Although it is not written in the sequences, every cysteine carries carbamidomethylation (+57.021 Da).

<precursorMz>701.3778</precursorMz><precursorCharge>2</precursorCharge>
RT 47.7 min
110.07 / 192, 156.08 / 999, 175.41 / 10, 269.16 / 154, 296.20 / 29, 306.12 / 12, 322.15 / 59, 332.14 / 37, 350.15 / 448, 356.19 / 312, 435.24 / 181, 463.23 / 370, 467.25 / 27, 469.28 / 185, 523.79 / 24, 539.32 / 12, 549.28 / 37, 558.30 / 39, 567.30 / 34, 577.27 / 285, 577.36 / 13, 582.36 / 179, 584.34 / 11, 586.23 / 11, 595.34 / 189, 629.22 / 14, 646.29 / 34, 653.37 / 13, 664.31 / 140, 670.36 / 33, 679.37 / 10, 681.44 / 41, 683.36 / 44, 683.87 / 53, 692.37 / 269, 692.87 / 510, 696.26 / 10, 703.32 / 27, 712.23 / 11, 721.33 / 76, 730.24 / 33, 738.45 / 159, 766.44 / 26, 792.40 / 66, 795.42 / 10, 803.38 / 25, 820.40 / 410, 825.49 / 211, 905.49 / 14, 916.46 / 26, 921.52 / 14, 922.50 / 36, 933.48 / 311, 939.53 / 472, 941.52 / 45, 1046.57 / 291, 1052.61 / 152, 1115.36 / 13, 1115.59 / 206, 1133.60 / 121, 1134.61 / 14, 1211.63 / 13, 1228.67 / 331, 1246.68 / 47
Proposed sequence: (pyro)-QTHLNSGVILSIH 99%
Monoisotopic mass: 1400.7412 Da
Error: -0.1 ppm
Neutral mass: 1400.741 Da
Peaks accounted for:
  156.08 y1
  269.16 y2
  356.19 y3
  469.28 y4
  582.36 y5
  681.44 y6
  738.45 y7
  825.49 y8
  939.53 y9
  1052.61 y10
  595.34 y11^2+
  350.15 b3
  463.23 b4
  577.27 b5
  664.31 b6
  721.33 b7
  820.40 b8
  933.48 b9
  467.25 b9^2+
  1046.57 b10
  523.79 b10^2+
  1133.60 b11
  567.30 b11^2+
  1246.68 b12
  921.52 y9-H2O
  922.50 y9-NH3
  332.14 b3-H2O
  646.29 b6-H2O
  703.32 b7-H2O
  803.38 b8-NH3
  916.46 b9-NH3
  1115.59 b11-H2O
  558.30 b11-H2O^2+
  1228.67 b12-H2O
  322.15 a3
  435.24 a4
  549.28 a5
  792.40 a8
  905.49 a9
  692.37 prec-H2O^2+
  692.87 prec-NH3^2+
  110.07 immonium H

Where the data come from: Material from Homo sapiens was analysed. MS2 fragmentation method: HCD.